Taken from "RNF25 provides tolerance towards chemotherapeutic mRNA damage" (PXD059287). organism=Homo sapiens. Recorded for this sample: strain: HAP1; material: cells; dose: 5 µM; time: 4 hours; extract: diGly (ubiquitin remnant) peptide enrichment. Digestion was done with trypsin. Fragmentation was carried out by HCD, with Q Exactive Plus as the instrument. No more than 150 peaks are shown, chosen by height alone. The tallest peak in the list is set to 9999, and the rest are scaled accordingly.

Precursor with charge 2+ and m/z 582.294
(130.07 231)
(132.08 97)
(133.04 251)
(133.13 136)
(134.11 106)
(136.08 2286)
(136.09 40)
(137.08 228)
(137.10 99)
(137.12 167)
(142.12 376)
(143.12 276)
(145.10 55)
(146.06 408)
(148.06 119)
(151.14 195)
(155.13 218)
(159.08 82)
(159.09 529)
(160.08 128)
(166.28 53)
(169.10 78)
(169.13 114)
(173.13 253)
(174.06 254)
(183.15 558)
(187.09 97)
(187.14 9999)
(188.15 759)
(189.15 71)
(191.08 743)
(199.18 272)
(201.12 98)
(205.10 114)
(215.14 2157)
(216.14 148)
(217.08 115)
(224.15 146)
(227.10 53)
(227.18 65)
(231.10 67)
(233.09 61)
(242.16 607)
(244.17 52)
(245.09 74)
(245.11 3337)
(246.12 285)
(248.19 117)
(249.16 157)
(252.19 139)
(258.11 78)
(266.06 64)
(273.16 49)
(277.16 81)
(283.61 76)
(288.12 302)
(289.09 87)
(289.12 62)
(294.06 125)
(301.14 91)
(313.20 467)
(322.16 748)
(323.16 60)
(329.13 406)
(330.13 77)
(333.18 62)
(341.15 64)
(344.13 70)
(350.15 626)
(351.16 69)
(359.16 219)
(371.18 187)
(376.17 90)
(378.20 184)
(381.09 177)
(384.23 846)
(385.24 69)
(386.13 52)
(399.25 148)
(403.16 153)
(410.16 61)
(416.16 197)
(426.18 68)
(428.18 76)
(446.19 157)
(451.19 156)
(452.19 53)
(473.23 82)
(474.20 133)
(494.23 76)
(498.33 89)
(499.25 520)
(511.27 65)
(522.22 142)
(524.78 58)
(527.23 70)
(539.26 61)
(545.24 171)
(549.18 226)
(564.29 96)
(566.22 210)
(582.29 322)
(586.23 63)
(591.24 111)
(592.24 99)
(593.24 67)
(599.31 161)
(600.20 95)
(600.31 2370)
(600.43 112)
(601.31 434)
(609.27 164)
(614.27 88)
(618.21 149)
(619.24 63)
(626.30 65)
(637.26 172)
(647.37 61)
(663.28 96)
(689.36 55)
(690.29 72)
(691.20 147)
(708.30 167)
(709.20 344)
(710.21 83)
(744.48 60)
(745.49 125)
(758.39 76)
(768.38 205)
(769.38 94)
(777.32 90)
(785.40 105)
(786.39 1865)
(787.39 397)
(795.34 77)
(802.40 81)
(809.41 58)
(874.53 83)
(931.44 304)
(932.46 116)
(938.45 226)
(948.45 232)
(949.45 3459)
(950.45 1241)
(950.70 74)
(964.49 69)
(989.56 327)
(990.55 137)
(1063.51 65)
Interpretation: TIYWTDAASK(+8)
Confidence: very strong
Not ruled out: none in contention
Modifications: a heavy SILAC label on K10; Elemental formula: C47[13C]6H78N10[15N]2O17; Matched intensity: 64%; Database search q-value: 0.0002; Neutral mass: 1162.573 Da; Order taken from the database: T1-I2, T5-D6
Fragment annotation:
imm(Y)	136.08
imm(Y)+i	137.08
y1-H2O	137.12
y1	155.13
int. AS	159.08
imm(W)	159.09
a2	187.14
a2+i	188.15
a2+2i	189.15
b2	215.14
b2+i	216.14
int. TD	217.08
y2-H2O	224.15
y2	242.16
int. IY-CO	249.16
int. DAA	258.11
int. IY	277.16
int. TDA	288.12
int. TDA+i	289.12
y3	313.20
int. YW-CO	322.16
int. YW-CO+i	323.16
int. YW	350.15
int. TDAA	359.16
b3	378.20
y4	384.23
y4+i	385.24
int. WTD	403.16
int. WTDA	474.20
b4	564.29
parent²⁺	582.29
y6	600.31
y6+i	601.31
y7-H2O	768.38
y7-H2O+i	769.38
y7	786.39
y7+i	787.39
y8-H2O	931.44
y8	949.45
y8+i	950.45